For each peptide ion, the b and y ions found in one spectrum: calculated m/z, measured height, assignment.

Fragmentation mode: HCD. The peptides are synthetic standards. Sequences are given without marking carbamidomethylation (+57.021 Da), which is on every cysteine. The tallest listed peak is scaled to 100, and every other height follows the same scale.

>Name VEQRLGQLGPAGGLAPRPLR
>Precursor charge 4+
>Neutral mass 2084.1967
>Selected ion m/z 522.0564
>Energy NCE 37
m/z (Th) | intensity (%) | label
:-: | :-: | :-:
175.119 | 23 | y1
229.118 | 13 | b2
271.182 | 3 | y4^2
319.708 | 4 | y5^2
355.227 | 3 | y6^2
357.177 | 1 | b3
368.893 | 19 | y11^3
385.256 | 10 | y3
387.900 | 1 | y12^3
406.225 | 5 | b7^2
411.769 | 1 | y7^2
440.280 | 7 | y8^2
462.767 | 1 | b8^2
468.791 | 48 | y9^2
491.277 | 1 | b9^2
504.309 | 71 | y10^2
513.278 | 7 | b4
552.835 | 100 | y11^2
577.016 | 6 | y17^3
581.346 | 96 | y12^2
619.703 | 62 | y18^3
626.362 | 3 | b5
637.888 | 22 | y13^2
662.717 | 42 | y19^3
683.383 | 14 | b6
701.917 | 2 | y14^2
709.447 | 3 | y6
730.428 | 6 | y15^2
786.970 | 4 | y16^2
811.442 | 41 | b7
822.531 | 1 | y7
850.981 | 1 | b17^2
924.526 | 4 | b8
936.574 | 4 | y9
981.548 | 12 | b9
1007.611 | 2 | y10

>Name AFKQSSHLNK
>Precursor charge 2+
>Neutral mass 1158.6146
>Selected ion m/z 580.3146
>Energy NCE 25
m/z (Th) | intensity (%) | label
:-: | :-: | :-:
147.113 | 35 | y1
219.113 | 13 | b2
261.156 | 43 | y2
374.240 | 26 | y3
471.262 | 100 | y8^2
475.266 | 21 | b4
562.298 | 16 | b5
598.331 | 13 | y5
685.363 | 88 | y6
813.421 | 60 | y7
899.473 | 23 | b8
941.516 | 27 | y8

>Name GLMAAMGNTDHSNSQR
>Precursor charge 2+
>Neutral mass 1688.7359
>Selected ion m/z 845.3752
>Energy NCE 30
m/z (Th) | intensity (%) | label
:-: | :-: | :-:
171.113 | 6 | b2
175.119 | 5 | y1
302.153 | 34 | b3
373.190 | 23 | b4
444.228 | 29 | b5
504.252 | 7 | y4
558.245 | 8 | y10^2
591.284 | 18 | y5
623.765 | 25 | y11^2
659.284 | 22 | y12^2
694.802 | 46 | y13^2
728.343 | 45 | y6
760.322 | 34 | y14^2
816.865 | 6 | y15^2
843.370 | 20 | y7
944.418 | 20 | y8
1058.461 | 9 | y9
1099.466 | 7 | b11
1115.482 | 100 | y10
1246.523 | 42 | y11
1317.560 | 36 | y12
1388.597 | 8 | y13

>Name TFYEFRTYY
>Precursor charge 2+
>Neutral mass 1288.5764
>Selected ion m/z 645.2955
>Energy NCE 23
m/z (Th) | intensity (%) | label
:-: | :-: | :-:
182.081 | 15 | y1
249.123 | 73 | b2
345.145 | 5 | y2
412.187 | 11 | b3
422.703 | 1 | b6^2
446.192 | 2 | y3
473.227 | 3 | b7^2
521.237 | 20 | y7^2
554.759 | 5 | b8^2
594.772 | 5 | y8^2
602.293 | 8 | y4
688.298 | 1 | b5
749.362 | 26 | y5
844.399 | 4 | b6
878.404 | 31 | y6
945.446 | 7 | b7
1041.468 | 100 | y7
1108.510 | 9 | b8
1188.536 | 2 | y8

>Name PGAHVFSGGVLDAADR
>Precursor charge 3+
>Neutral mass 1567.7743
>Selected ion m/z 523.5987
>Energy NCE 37
m/z (Th) | intensity (%) | label
:-: | :-: | :-:
155.081 | 14 | b2
175.119 | 49 | y1
181.095 | 4 | y3^2
226.119 | 9 | b3
305.161 | 6 | b6^2
361.183 | 15 | y3
363.178 | 35 | b4
377.188 | 6 | b8^2
405.698 | 15 | b9^2
432.220 | 82 | y4
462.246 | 27 | b5
547.247 | 100 | y5
609.314 | 11 | b6
660.331 | 57 | y6
696.346 | 7 | b7
810.389 | 56 | b9
909.458 | 22 | b10
960.474 | 9 | y10

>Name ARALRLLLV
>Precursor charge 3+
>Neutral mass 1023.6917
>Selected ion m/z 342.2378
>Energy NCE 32
m/z (Th) | intensity (%) | label
:-: | :-: | :-:
118.086 | 38 | y1
228.146 | 6 | b2
284.688 | 100 | b5^2
341.230 | 35 | b6^2
397.772 | 66 | b7^2
412.267 | 5 | b4
454.314 | 14 | b8^2
681.452 | 5 | b6
794.536 | 12 | b7

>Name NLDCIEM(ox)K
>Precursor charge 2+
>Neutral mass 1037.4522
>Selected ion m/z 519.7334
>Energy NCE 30
m/z (Th) | intensity (%) | label
:-: | :-: | :-:
147.113 | 12 | y1
228.134 | 38 | b2
294.148 | 27 | y2
343.161 | 7 | b3
348.656 | 3 | y5^2
406.170 | 3 | y6^2
423.191 | 18 | y3
462.712 | 5 | y7^2
503.192 | 4 | b4
536.275 | 13 | y4
616.276 | 1 | b5
696.305 | 34 | y5
811.332 | 100 | y6
924.417 | 6 | y7

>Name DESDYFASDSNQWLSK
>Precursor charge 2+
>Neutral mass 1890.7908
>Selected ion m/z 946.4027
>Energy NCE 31
m/z (Th) | intensity (%) | label
:-: | :-: | :-:
147.113 | 15 | y1
234.145 | 51 | y2
245.077 | 75 | b2
332.109 | 23 | b3
347.229 | 35 | y3
447.136 | 51 | b4
533.308 | 37 | y4
610.199 | 25 | b5
661.367 | 10 | y5
757.268 | 6 | b6
775.410 | 11 | y6
862.442 | 24 | y7
977.469 | 33 | y8
1064.501 | 74 | y9
1135.538 | 100 | y10
1282.606 | 55 | y11
1445.670 | 13 | y12

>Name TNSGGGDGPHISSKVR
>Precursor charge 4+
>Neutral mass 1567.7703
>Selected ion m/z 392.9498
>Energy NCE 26
m/z (Th) | intensity (%) | label
:-: | :-: | :-:
175.119 | 7 | y1
216.098 | 24 | b2
274.187 | 8 | y2
276.168 | 1 | y7^3
288.677 | 1 | y5^2
303.130 | 4 | b3
308.519 | 5 | y8^3
327.526 | 31 | y9^3
345.219 | 3 | y6^2
365.868 | 6 | y10^3
384.876 | 11 | y11^3
402.282 | 1 | y3
403.883 | 24 | y12^3
413.748 | 13 | y7^2
422.890 | 11 | y13^3
451.901 | 8 | y14^3
462.275 | 13 | y8^2
489.314 | 5 | y4
490.785 | 54 | y9^2
548.299 | 25 | y10^2
576.346 | 23 | y5
576.810 | 41 | y11^2
605.320 | 100 | y12^2
633.831 | 74 | y13^2
677.347 | 6 | y14^2
689.430 | 11 | y6
826.489 | 3 | y7

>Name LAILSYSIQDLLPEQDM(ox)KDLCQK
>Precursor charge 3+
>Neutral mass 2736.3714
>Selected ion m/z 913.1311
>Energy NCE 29
m/z (Th) | intensity (%) | label
:-: | :-: | :-:
147.113 | 9 | y1
185.128 | 72 | b2
275.171 | 11 | y2
298.213 | 100 | b3
411.297 | 13 | b4
435.202 | 13 | y3
498.329 | 9 | b5
548.286 | 13 | y4
704.316 | 54 | y11^2
760.858 | 12 | y12^2
817.400 | 15 | y13^2
874.913 | 11 | y14^2
938.443 | 9 | y7
938.943 | 29 | y15^2
995.485 | 29 | y16^2
1039.001 | 45 | y17^2
1053.470 | 12 | y8
1120.532 | 33 | y18^2
1164.048 | 66 | y19^2
1220.590 | 39 | y20^2
1277.132 | 10 | y21^2
1407.624 | 83 | y11
1520.708 | 12 | y12